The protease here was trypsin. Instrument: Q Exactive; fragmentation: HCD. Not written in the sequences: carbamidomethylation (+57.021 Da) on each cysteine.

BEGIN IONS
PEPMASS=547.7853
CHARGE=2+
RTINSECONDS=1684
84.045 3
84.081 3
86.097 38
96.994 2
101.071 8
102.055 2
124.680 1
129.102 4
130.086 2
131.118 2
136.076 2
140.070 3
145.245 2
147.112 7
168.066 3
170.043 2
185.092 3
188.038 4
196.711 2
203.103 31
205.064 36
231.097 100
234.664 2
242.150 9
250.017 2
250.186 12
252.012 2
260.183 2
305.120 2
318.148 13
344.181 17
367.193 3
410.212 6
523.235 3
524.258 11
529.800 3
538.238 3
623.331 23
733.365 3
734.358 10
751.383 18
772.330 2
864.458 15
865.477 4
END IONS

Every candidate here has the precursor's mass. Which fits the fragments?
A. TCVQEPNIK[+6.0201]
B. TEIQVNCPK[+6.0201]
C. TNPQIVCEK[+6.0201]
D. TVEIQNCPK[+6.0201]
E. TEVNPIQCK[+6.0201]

Choice B, TEIQVNCPK[+6.0201]. Matched b and y ions stand at 0 for A, 8 for B, 0 for C, 3 for D and 2 for E.

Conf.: 0.99
Peak labels: 250.186 y2 +PK[+6.0201], 410.212 y3 +C, 524.258 y4 +N, 623.331 y5 +V, 751.383 y6 +Q, 864.458 y7 +I, 231.097 b2 +TE, 344.181 b3 +I, 734.358 y6-NH3, 203.103 a2, 242.150 int. IQ, 84.045 immonium E-H2O, 86.097 immonium L/I, 101.071 immonium Q, 102.055 immonium E